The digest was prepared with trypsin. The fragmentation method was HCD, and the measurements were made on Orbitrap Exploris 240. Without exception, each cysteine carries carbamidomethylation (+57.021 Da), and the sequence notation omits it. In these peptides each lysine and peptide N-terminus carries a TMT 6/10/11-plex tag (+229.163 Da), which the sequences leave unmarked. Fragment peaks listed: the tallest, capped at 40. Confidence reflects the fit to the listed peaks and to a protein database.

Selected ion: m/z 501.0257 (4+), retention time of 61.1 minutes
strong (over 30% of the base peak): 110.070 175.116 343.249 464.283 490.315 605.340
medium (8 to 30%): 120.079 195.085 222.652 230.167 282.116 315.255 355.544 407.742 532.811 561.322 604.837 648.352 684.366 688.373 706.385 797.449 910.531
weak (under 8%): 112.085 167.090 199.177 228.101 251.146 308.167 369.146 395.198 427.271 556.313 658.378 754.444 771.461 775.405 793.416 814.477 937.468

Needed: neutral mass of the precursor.
2000.074 Da, which is the difference m/z − 1.00728 multiplied by 4.

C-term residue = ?
R, that is, arginine.

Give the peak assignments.
y(1) +R at 175.12, y(3)^2+ +LR at 222.65, y(6) +IQE at 814.48, y(6)^2+ at 407.74, y(7)^2+ +L at 464.28, y(8)^2+ +H at 532.81, y(8)^3+ at 355.54, y(9)^2+ +G at 561.32, y(10)^2+ +S at 604.84, y(11)^2+ +S at 648.35, b(1) +I at 343.25, b(2) +F at 490.32, b(3) +D at 605.34, b(4) +T at 706.39, b(5) +S at 793.42, b(7) +SG at 937.47, y(3)-17 at 427.27, y(4)-17 at 556.31, y(5)-17 at 684.37, y(6)-17 at 797.45, y(7)-17 at 910.53, b(4)-18 at 688.37, b(5)-18 at 775.41, a(1) at 315.26, GH-28 internal at 167.09, GH internal at 195.09, HL internal at 251.15, SGH internal at 282.12, GHL internal at 308.17, SSGH internal at 369.15, SGHL internal at 395.20, immonium H at 110.07, immonium R-17 at 112.09, immonium F at 120.08, whole tag at 230.17

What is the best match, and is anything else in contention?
{"IFDTSSGHLIQELRR": 0.99}

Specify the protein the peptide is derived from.
WD repeat domain phosphoinositide-interacting protein 3 (Wdr45b, Q9CR39), residues 212 to 226.

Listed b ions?
b1, b2, b3, b4, b5 and b7.